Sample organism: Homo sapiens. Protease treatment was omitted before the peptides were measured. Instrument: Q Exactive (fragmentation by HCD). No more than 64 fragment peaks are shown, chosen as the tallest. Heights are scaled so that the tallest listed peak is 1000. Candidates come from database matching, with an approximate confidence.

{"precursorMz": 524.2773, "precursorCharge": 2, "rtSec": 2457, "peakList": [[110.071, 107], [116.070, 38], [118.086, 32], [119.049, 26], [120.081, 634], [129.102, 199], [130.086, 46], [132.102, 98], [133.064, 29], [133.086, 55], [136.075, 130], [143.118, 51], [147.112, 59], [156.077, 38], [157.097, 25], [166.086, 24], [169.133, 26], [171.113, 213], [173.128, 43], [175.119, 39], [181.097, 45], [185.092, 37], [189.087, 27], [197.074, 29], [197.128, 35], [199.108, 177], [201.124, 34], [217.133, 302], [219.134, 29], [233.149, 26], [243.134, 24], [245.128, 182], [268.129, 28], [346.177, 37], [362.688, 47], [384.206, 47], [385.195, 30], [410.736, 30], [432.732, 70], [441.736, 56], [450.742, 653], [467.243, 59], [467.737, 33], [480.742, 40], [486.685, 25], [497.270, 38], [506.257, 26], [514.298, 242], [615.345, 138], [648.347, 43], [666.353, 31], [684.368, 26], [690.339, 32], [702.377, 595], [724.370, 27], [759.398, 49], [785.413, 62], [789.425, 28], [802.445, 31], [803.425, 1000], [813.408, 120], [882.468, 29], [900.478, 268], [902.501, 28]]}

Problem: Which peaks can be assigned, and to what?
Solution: y7+ = 803.43; y8++ = 450.74; imm(F) = 120.08; y6+ = 702.38; a2+ = 217.13; y8+ = 900.48; y4+ = 514.30; int PT-CO = 171.11; b2+ = 245.13; int PT = 199.11; y5+ = 615.35; y1+ = 132.10; y7-H2O+ = 785.41; y8-H2O++ = 441.74; int PT-H2O = 181.10; y4-NH3+ = 497.27; b3+ = 346.18; y8-H2O+ = 882.47; int TS = 189.09; y6-H2O+ = 684.37; y2-H2O+ = 243.13

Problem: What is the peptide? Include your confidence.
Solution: FPTSTPREL 0.99

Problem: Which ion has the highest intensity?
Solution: The signal at m/z 803.425 is annotated y7+: the last 7 residues (TSTPREL), charge 1+.

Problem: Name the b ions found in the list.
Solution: b2 and b3.

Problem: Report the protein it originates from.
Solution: Bifunctional arginine demethylase and lysyl-hydroxylase JMJD6 (JMJD6, Q6NYC1), residues 209 to 217.